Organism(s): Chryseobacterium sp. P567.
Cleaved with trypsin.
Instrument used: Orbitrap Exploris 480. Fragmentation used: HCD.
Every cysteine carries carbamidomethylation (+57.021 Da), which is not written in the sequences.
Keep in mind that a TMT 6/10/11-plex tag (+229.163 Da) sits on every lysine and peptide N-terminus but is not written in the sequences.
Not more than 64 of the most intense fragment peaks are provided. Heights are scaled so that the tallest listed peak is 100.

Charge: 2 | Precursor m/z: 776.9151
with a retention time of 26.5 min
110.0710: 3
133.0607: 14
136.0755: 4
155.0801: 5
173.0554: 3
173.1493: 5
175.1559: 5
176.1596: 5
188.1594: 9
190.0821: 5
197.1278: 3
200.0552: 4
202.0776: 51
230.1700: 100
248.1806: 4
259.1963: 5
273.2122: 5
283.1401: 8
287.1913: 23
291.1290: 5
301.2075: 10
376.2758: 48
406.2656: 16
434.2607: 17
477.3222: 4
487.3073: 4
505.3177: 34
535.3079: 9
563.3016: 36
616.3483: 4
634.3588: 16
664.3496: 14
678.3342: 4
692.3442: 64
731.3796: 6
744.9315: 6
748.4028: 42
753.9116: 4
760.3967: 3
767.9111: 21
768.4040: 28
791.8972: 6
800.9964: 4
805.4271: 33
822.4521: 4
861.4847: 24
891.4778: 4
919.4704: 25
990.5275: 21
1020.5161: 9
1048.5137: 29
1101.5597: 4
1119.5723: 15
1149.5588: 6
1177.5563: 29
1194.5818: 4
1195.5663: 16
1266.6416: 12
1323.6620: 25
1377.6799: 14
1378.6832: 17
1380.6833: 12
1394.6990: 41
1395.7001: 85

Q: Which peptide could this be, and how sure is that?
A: GFEEINEEK
Confidence: very high, 99%
Not ruled out: nothing close

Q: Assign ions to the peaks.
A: 230.1700 tag ion, 259.1963 a1, 287.1913 b1, 376.2758 y1, 406.2656 a2, 434.2607 b2, 487.3073 y2-H2O, 505.3177 y2, 535.3079 a3, 563.3016 b3, 616.3483 y3-H2O, 634.3588 y3, 664.3496 a4, 692.3442 b4, 731.3796 y4-NH3, 748.4028 y4, 767.9111 precursor-H2O++, 768.4040 precursor-NH3++, 805.4271 b5, 861.4847 y5, 891.4778 a6, 919.4704 b6, 990.5275 y6, 1020.5161 a7, 1048.5137 b7, 1101.5597 y7-H2O, 1119.5723 y7, 1149.5588 a8, 1177.5563 b8, 1266.6416 y8